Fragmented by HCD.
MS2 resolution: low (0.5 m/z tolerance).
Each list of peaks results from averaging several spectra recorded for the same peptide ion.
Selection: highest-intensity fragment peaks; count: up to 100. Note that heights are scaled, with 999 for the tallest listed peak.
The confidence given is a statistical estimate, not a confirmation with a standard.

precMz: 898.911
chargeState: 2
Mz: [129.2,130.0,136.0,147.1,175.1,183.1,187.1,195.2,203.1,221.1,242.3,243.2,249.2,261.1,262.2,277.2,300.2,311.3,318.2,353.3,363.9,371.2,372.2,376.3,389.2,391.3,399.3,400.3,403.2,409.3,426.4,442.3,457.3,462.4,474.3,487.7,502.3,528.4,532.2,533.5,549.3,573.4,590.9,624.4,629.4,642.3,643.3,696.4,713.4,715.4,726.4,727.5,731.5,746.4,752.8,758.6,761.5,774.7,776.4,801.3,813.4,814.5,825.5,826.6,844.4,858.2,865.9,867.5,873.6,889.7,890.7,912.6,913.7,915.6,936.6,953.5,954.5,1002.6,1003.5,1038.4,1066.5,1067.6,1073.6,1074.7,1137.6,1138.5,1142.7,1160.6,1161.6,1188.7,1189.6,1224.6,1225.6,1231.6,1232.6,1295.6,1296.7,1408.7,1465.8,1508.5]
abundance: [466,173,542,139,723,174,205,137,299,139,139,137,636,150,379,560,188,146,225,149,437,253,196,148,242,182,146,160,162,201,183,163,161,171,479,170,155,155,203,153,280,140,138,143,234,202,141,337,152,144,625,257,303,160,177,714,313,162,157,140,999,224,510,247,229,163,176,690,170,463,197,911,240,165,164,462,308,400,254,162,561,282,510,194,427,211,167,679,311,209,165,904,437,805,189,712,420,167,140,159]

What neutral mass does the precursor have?
Computed: 1795.807 Da. Method: (m/z − 1.00728) × 2.

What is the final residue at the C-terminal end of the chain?
R, that is, arginine.

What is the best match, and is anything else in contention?
AMEGLASALQEM(ox)SAESR
Conf.: 0.99

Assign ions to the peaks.
a2 or y1 = 175.1, b2 = 203.1, y2 = 262.2, b4-H2O = 371.2, b4 = 389.2, y3 = 391.3, y4 = 462.4, b5 = 502.3, y5 = 549.3, b6 = 573.4, b7-H2O = 642.3, y6 = 696.4, b8-H2O = 713.4, b8 = 731.5, y7 = 825.5, y7 M+1 = 826.6, b9 = 844.4, precursor-H2O^2 = 889.7, y8 = 953.5, y8 M+1 = 954.5, y9 = 1066.5, y9 M+1 = 1067.6, y10 = 1137.6, y10 M+1 = 1138.5, y11 = 1224.6, y11 M+1 = 1225.6, b12-NH3 = 1231.6, b12-NH3 M+1 = 1232.6, y12 = 1295.6, y12 M+1 = 1296.7, y13 = 1408.7, y14 = 1465.8

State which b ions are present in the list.
b2, b4, b5, b6, b8 and b9.

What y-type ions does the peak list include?
y2, y3, y4, y5, y6, y7, y8, y9, y10, y11, y12, y13 and y14.

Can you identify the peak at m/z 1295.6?
At m/z 1295.6: y12, corresponding to the last 12 residues (ASALQEMSAESR), charge 1+.